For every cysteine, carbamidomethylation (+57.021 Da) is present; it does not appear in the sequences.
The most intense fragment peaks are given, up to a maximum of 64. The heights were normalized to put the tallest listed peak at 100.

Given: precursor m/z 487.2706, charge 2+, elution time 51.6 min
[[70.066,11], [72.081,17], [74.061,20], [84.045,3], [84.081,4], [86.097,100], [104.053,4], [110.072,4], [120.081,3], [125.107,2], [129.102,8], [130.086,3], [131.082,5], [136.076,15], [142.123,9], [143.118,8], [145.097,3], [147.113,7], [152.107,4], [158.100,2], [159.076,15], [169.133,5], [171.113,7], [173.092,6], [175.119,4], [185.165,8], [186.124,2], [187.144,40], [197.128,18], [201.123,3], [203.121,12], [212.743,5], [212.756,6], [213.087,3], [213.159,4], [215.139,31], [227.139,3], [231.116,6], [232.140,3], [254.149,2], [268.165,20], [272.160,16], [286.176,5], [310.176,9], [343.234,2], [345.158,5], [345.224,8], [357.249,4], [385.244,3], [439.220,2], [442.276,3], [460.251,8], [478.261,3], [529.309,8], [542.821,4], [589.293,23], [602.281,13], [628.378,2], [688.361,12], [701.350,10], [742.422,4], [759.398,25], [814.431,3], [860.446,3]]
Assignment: LTAVEDLGR (99%)
Mods: none; Molecular formula: C41H72N12O15; Error: +2.7 ppm; Bond coverage: 8 of 8; Species: Cryptococcus neoformans; Order not fixed by the main ion series: none
Peak identities: 72.081 imm. V; 74.061 imm. T; 84.045 imm. E-H2O; 86.097 imm. L/I; 143.118 int(AV-CO); 145.097 int(TA-CO); 171.113 int(AV); 173.092 int(TA); 175.119 y1; 187.144 a2; 197.128 b2-H2O; 215.139 b2; 232.140 y2; 268.165 b3-H2O; 286.176 b3; 345.224 y3; 357.249 a4; 385.244 b4; 460.251 y4; 478.261 precursor-H2O^2; 589.293 y5; 688.361 y6; 759.398 y7; 860.446 y8
Looks chimeric with: TGLVYEYK, charge 2, m/z 486.75; its peaks: 147.113 y1; 159.076 b2; 272.160 b3; 310.176 y2; 439.220 y3; 602.281 y4; 701.350 y5; 814.431 y6

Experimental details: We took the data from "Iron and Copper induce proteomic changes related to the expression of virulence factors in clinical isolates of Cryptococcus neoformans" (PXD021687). The specimen is from Cryptococcus neoformans VNI. Peptides were generated by digestion with trypsin. The peptides were measured on Q Exactive HF.